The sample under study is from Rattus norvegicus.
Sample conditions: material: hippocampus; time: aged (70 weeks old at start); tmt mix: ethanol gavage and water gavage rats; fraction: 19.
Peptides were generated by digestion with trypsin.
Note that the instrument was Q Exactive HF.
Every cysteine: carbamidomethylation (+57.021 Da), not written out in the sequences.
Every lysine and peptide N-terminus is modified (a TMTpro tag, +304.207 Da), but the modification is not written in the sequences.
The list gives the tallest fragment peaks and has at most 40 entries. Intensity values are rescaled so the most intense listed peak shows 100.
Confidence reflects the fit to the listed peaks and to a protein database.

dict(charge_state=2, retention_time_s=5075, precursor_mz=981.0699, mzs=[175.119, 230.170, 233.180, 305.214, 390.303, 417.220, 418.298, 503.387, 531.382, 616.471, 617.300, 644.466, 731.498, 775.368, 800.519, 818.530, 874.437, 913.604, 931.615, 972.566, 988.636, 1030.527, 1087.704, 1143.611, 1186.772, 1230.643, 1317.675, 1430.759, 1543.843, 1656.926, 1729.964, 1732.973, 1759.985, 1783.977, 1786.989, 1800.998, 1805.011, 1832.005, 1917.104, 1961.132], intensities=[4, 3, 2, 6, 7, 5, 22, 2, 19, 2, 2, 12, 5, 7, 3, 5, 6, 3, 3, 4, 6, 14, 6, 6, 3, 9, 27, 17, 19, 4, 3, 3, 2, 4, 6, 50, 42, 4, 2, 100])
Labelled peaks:
175.119: y1
417.220: y3
617.300: y5
775.368: y7
874.437: y8
1030.527: y10
1143.611: y11
1230.643: y12
1317.675: y13
1430.759: y14
1543.843: y15
418.298: b1
531.382: b2
644.466: b3
731.498: b4
818.530: b5
931.615: b6
988.636: b7
1087.704: b8
1186.772: b9
800.519: b5-H2O
913.604: b6-H2O
390.303: a1
503.387: a2
616.471: a3
972.566: p-NH3 2+
1961.132: p
305.214: cleaved tag
Proposed peptides:
  LLISSIGVVGTAEQNR | 99%
Formula: C79[13C]7H150N22[15N]2O27
Precursor error: -1.3 ppm
Share of listed intensity explained: 72%
Backbone bonds with an ion: 12 of 15
Source protein: D-dopachrome decarboxylase (Ddt, P80254)
Position in protein: 60-75
Organism: Rattus norvegicus
Neutral mass: 1960.125 Da
Specificity: one end was not made by the enzyme